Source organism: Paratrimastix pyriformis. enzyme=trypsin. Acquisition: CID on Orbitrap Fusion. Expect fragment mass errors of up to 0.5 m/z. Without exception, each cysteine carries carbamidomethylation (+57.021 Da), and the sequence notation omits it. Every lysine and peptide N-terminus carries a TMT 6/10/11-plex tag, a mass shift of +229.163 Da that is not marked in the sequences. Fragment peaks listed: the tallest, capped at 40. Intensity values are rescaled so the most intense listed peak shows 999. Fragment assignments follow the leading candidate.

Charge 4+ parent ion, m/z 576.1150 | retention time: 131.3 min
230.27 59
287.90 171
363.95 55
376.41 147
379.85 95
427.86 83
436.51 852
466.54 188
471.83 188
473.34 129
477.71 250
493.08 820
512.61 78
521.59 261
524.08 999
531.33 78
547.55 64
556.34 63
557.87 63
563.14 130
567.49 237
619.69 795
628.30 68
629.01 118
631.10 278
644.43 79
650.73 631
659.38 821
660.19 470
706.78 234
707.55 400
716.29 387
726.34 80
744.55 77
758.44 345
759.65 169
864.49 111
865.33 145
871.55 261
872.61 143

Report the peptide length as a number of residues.
15 residues in total.

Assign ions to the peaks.
| m/z | ion |
|---|---|
| 376.41 | y1+ +K |
| 287.90 | y3++ +PT |
| 466.54 | y4++ +K |
| 524.08 | y5++ +D |
| 631.10 | y7++ +TI |
| 659.38 | y8++ +G |
| 716.29 | y9++ +I |
| 531.33 | b3+ +TSL |
| 644.43 | b4+ +L |
| 758.44 | b5+ +N |
| 379.85 | b5++ |
| 871.55 | b6+ +I |
| 436.51 | b6++ |
| 493.08 | b7++ +I |
| 521.59 | b8++ +G |
| 864.49 | b12++ |
| 556.34 | y3-H2O+ |
| 512.61 | b8-H2O++ |
| 563.14 | b9-H2O++ |
| 619.69 | b10-H2O++ |
| 477.71 | y9+++ or y2+ |
| 872.61 | b6+ M+1 |

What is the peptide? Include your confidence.
TSLLNIIGTIDKPTK (confidence 0.99)